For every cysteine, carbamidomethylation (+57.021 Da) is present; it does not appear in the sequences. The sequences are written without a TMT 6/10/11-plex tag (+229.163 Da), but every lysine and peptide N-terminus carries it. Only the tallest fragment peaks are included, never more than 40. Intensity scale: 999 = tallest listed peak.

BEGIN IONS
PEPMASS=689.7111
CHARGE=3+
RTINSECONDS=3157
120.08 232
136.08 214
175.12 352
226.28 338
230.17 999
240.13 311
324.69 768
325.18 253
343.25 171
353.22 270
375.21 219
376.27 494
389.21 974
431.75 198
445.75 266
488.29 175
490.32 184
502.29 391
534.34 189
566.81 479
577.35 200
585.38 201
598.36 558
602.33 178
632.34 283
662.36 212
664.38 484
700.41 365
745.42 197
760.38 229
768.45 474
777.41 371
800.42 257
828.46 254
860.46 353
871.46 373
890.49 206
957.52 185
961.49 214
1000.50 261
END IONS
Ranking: {"VTDSLDTLSEISSNK": 0.99}
Elemental formula: C82[13C]8H153N19[15N]2O33 | Theoretical neutral mass: 2066.1149 Da | Explained intensity: 26% | From protein: CAP-Gly domain-containing linker protein 4 (CLIP4, Q8N3C7) | Protein positions: 554-568
Assignments: 230.17 is cleaved tag | 376.27 is y1+ | 490.32 is y2+ | 577.35 is y3+ | 632.34 is b4+ | 664.38 is y4+ | 745.42 is b5+ | 860.46 is b6+ | 961.49 is b7+

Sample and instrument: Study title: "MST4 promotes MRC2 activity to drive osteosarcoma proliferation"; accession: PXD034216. Species of origin: Homo sapiens. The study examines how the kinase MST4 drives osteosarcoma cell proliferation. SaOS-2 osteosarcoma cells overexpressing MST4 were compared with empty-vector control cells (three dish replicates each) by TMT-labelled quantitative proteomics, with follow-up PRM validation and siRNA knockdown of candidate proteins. Sample conditions: strain: SaOS-2; material: osteosarcoma cells; tmt mix: MST4 overexpression and empty vector control, three replicates each. Digestion: trypsin. Spectra from Orbitrap Fusion, fragmentation method HCD.